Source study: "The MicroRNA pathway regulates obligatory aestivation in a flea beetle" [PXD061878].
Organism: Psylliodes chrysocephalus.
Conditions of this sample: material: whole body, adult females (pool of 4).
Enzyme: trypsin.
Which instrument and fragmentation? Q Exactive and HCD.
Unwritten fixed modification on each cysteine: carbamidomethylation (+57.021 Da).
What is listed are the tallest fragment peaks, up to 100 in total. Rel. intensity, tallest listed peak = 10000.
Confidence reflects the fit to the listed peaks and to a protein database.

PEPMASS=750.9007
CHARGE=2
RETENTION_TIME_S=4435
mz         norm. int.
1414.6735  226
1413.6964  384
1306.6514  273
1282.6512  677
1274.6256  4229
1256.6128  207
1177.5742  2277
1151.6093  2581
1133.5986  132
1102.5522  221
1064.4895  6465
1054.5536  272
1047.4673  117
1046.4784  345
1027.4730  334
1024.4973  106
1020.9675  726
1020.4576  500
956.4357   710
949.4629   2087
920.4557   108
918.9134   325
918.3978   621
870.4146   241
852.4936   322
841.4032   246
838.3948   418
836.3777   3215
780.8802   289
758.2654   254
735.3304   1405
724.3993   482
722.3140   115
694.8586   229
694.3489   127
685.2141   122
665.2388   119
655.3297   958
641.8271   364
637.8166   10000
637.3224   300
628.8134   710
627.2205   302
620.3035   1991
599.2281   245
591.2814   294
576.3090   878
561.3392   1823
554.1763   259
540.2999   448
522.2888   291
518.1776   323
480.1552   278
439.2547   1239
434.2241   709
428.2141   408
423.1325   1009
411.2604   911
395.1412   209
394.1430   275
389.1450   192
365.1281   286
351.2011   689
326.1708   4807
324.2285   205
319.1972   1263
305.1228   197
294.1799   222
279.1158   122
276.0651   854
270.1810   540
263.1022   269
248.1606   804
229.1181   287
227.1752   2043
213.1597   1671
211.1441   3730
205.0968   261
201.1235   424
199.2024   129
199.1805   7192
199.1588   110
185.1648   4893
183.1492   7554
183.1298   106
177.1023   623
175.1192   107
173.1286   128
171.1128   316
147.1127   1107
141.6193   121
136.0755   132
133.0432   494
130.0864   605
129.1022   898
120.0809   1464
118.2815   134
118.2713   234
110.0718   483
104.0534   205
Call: IIPLDLTDWDATK - confident, 99%
Elemental formula: C69H109N15O22 | Mass error: -0.2 ppm | Intensity explained: 66% | Backbone bonds with an ion: 11 of 12 | Protein: Ketoreductase domain-containing protein (PSYICH_LOCUS8297, A0A9P0CQE6) | Protein positions: 56-68 | Observed mass: 1499.787 Da | Stretches of unproven order: none
Peaks accounted for: y1-H2O = 129.10 | y1-NH3 = 130.09 | y1 = 147.11 | internal IP-CO = 183.15 | a2 = 199.18 | internal LD-CO = 201.12 | internal IP = 211.14 | b2 = 227.18 | internal LD = 229.12 | y2 = 248.16 | y3 = 319.20 | b3 = 324.23 | internal PLD = 326.17 | y4 = 434.22 | internal IPLD = 439.25 | internal PLDLT = 540.30 | y5 = 620.30 | y11-H2O++ = 628.81 | y11++ = 637.82 | internal PLDLTD = 655.33 | y6 = 735.33 | y7 = 836.38 | y8 = 949.46 | y9-H2O = 1046.48 | y9-NH3 = 1047.47 | y9 = 1064.49 | y10 = 1177.57 | y11-H2O = 1256.61 | y11 = 1274.63